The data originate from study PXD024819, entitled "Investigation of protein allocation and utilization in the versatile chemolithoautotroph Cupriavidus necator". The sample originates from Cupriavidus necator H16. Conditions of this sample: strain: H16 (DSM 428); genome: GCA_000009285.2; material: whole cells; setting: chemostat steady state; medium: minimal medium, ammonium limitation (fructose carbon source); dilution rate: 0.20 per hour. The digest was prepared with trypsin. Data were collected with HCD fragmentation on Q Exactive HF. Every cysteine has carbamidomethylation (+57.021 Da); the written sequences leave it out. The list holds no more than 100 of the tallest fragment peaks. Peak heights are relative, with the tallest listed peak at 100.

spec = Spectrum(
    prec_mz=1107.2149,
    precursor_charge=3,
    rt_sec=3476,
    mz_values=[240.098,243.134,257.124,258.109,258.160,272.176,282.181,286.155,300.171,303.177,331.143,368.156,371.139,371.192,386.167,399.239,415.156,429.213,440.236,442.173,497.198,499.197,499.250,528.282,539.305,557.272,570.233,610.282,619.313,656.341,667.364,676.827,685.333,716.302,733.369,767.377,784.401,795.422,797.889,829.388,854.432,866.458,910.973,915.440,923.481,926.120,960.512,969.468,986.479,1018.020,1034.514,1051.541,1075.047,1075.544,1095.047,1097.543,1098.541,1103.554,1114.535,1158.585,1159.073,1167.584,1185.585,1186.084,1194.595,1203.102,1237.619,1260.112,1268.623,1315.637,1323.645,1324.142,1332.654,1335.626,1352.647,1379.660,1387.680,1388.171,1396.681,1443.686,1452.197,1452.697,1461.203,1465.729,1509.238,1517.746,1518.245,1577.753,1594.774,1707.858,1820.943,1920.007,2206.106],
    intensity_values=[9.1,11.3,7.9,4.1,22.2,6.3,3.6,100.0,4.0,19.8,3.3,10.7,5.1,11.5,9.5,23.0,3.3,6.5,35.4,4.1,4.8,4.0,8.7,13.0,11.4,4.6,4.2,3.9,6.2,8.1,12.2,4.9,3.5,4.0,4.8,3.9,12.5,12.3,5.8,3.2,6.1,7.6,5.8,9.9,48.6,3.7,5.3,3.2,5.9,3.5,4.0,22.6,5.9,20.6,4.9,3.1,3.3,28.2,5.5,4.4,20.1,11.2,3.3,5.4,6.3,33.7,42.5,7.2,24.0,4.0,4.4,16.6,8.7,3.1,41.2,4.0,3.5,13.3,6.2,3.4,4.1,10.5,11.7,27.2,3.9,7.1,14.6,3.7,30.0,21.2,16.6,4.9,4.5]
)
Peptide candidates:
1. VWIEQQMAQGNDVLLEIDWQGAQQVHQR	very high, 99%
Modified residues: none; Theoretical neutral mass: 3318.6204 Da; Precursor mass error: +0.7 ppm; Species: Cupriavidus necator
Peak assignments: {"240.098": "EQ-H2O internal", "243.134": "IE internal", "257.124": "QQ internal", "258.109": "EQ internal", "258.160": "a2", "272.176": "WI-CO internal", "286.155": "b2", "300.171": "WI internal", "303.177": "y2", "331.143": "QMA internal", "368.156": "EQQ-H2O internal", "371.192": "IEQ internal", "386.167": "EQQ internal", "399.239": "b3", "415.156": "QGND internal", "429.213": "WIE internal", "440.236": "y3", "499.250": "IEQQ internal", "528.282": "b4", "539.305": "y4", "557.272": "WIEQ internal", "619.313": "y10²⁺", "656.341": "b5", "667.364": "y5", "676.827": "y11²⁺", "733.369": "y12²⁺", "767.377": "b6-NH3", "784.401": "b6", "795.422": "y6", "797.889": "y13²⁺", "854.432": "y14²⁺", "866.458": "y7", "910.973": "y15²⁺", "915.440": "b7", "923.481": "y8", "960.512": "y16²⁺", "986.479": "b8", "1018.020": "y17²⁺", "1034.514": "y9-NH3", "1051.541": "y9", "1075.047": "y18²⁺", "1095.047": "y19-NH3²⁺", "1103.554": "y19²⁺", "1114.535": "b9", "1158.585": "y20-H2O²⁺", "1159.073": "y20-NH3²⁺", "1167.584": "y20²⁺", "1194.595": "y21-NH3²⁺", "1203.102": "y21²⁺", "1237.619": "y10", "1260.112": "y22-NH3²⁺", "1268.623": "y22²⁺", "1323.645": "y23-H2O²⁺", "1324.142": "y23-NH3²⁺", "1332.654": "y23²⁺", "1335.626": "y11-NH3", "1352.647": "y11", "1387.680": "y24-H2O²⁺", "1388.171": "y24-NH3²⁺", "1396.681": "y24²⁺", "1452.197": "y25-H2O²⁺", "1452.697": "y25-NH3²⁺", "1461.203": "y25²⁺", "1465.729": "y12", "1509.238": "b26²⁺", "1517.746": "y26²⁺", "1518.245": "y26²⁺ iso1", "1577.753": "y13-NH3", "1594.774": "y13", "1707.858": "y14", "1820.943": "y15", "1920.007": "y16", "2206.106": "y19"}